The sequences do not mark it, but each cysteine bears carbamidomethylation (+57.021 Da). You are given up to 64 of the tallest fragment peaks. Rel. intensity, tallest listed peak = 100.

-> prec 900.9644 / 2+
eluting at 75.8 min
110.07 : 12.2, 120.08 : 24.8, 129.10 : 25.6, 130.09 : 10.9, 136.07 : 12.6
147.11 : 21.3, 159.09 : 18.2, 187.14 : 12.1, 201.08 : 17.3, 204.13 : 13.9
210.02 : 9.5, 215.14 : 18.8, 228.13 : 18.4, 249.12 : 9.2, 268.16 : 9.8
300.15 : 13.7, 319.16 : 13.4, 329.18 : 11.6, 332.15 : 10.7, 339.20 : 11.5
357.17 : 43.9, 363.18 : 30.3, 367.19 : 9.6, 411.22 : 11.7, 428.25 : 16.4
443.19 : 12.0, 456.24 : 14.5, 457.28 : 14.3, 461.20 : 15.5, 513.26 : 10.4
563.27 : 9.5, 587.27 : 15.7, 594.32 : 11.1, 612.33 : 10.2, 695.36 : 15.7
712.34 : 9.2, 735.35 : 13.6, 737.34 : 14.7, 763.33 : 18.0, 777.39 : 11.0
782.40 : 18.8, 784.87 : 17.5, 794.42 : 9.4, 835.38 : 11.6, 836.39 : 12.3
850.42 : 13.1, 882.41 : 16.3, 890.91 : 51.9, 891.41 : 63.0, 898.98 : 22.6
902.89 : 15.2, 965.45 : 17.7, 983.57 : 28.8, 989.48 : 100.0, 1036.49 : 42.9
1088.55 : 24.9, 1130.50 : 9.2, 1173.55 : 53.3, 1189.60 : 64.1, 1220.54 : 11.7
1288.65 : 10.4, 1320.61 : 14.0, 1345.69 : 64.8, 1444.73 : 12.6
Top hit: GVAEVGVTVPDTITEWK, probability 0.99
PTMs: none
Neutral mass: 1799.914 Da
Stretches of unproven order: G1-A3, P10-I13, T14-W16
Ions assigned: 129.10 -> a2; 130.09 -> y1-NH3; 147.11 -> y1; 159.09 -> Imm-W; 228.13 -> b3; 300.15 -> internal VAE; 329.18 -> a4; 357.17 -> b4; 428.25 -> a5; 456.24 -> b5; 513.26 -> b6; 563.27 -> y4; 594.32 -> b7-H2O; 612.33 -> b7; 695.36 -> b8-H2O; 794.42 -> b9-H2O; 989.48 -> y8; 1088.55 -> y9; 1189.60 -> y10; 1288.65 -> y11; 1345.69 -> y12

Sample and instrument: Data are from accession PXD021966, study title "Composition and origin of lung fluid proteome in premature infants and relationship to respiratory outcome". Source species: Homo sapiens. The sample: material: tracheal aspirate; clinical group: intubated premature infant with lung injury. Protease used: trypsin. Instrument used: Q Exactive. Fragmentation used: HCD.